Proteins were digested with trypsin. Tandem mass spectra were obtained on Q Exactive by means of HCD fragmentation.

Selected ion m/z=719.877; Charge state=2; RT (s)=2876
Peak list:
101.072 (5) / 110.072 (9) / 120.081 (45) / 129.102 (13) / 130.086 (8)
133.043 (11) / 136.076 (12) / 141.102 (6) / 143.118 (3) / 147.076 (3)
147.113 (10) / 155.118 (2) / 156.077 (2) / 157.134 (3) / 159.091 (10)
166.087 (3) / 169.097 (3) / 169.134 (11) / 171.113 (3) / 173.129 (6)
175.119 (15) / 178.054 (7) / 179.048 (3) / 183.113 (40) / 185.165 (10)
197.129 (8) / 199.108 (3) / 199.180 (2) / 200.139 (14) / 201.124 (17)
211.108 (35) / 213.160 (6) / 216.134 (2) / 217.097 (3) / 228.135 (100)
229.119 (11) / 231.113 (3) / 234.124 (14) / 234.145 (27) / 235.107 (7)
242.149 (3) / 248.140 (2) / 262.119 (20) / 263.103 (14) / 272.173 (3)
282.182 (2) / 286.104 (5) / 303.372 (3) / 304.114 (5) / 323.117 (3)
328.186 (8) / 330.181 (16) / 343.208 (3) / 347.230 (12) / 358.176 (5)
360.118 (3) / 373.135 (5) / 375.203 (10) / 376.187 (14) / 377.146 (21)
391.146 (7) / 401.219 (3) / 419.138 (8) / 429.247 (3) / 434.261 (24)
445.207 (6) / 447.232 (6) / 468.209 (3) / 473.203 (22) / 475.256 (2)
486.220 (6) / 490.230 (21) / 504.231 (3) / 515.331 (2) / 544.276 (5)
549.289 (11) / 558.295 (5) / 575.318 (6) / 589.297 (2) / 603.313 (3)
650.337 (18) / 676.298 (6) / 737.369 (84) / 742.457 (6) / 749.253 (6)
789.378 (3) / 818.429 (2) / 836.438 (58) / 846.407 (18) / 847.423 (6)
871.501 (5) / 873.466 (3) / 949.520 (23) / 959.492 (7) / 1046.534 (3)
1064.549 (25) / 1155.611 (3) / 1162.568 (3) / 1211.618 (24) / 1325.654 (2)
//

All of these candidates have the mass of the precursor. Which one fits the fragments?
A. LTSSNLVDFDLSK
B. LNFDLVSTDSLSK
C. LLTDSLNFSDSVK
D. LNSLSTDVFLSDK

Final answer: B, LNFDLVSTDSLSK.

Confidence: 99%
Interpreted peaks:
* 228.135 = b2
* 737.369 = y7
* 836.438 = y8
* 120.081 = immonium F
* 183.113 = int SL-H2O
* 211.108 = b2-NH3
* 234.145 = y2
* 1064.549 = y10
* 1211.618 = y11
* 434.261 = y4
* 949.520 = y9
* 473.203 = b4-NH3
* 490.230 = b4
* 377.146 = int NFD
* 262.119 = int NF
* 650.337 = y6
* 201.124 = int SL
* 200.139 = a2
* 234.124 = int NF-CO
* 376.187 = int FDL
* 263.103 = int FD
* 129.102 = y1-H2O
* 347.230 = y3
* 549.289 = y5
* 229.119 = int DL
* 147.113 = y1
* 375.203 = b3
* 185.165 = int LV-CO
* 328.186 = int DLV
* 130.086 = y1-NH3
* 391.146 = int STDS
* 235.107 = int FD-CO
* 213.160 = int LV
* 173.129 = int SL-CO
* 575.318 = a5
* 358.176 = b3-NH3
* 304.114 = int STD
* 286.104 = int STD-H2O
* 603.313 = b5
* 1046.534 = y10-H2O
* 818.429 = y8-H2O
* 475.256 = int FDLV
* 216.134 = y2-H2O
* 1325.654 = y12
Likely also present: VMDQAMVVGAPVIGLNDSGGAR (3+), giving y1 175.119, y5 447.232, y7 676.298, y9 846.407, y10 959.492, y12 1155.611